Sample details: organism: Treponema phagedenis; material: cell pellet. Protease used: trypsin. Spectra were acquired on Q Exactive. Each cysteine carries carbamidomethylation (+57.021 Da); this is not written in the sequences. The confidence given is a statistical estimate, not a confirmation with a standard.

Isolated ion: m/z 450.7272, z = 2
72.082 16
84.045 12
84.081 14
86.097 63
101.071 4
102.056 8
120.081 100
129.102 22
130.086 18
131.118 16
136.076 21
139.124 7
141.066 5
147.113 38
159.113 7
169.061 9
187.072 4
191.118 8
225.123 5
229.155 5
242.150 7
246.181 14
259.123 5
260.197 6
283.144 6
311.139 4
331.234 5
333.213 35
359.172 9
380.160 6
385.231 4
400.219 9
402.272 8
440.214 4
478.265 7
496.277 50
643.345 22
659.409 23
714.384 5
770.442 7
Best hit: EGAFYSVK, probability 99%
Elemental formula: C42H61N9O13; Intensity explained: 66%; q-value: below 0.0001; Protein match: DUF2846 domain-containing protein (FUT82_07675, A0A0B7GV89); Observed mass: 899.440 Da; Stretches of unproven order: E1-G2
Matched peaks:
72.082 16 Imm-V
84.045 12 Imm-E-H2O
84.081 14 Imm-K-NH3
86.097 63 n/a
101.071 4 n/a
102.056 8 a1
120.081 100 Imm-F
129.102 22 y1-H2O
130.086 18 y1-NH3
131.118 16 n/a
136.076 21 Imm-Y
139.124 7 n/a
141.066 5 n/a
147.113 38 y1
159.113 7 n/a
169.061 9 b2-H2O
187.072 4 b2
191.118 8 n/a
225.123 5 n/a
229.155 5 y2-NH3
242.150 7 n/a
246.181 14 y2
259.123 5 n/a
260.197 6 n/a
283.144 6 internal FY-CO
311.139 4 internal FY
331.234 5 n/a
333.213 35 y3
359.172 9 n/a
380.160 6 n/a
385.231 4 n/a
400.219 9 n/a
402.272 8 n/a
440.214 4 n/a
478.265 7 y4-H2O
496.277 50 y4
643.345 22 y5
659.409 23 n/a
714.384 5 y6
770.442 7 n/a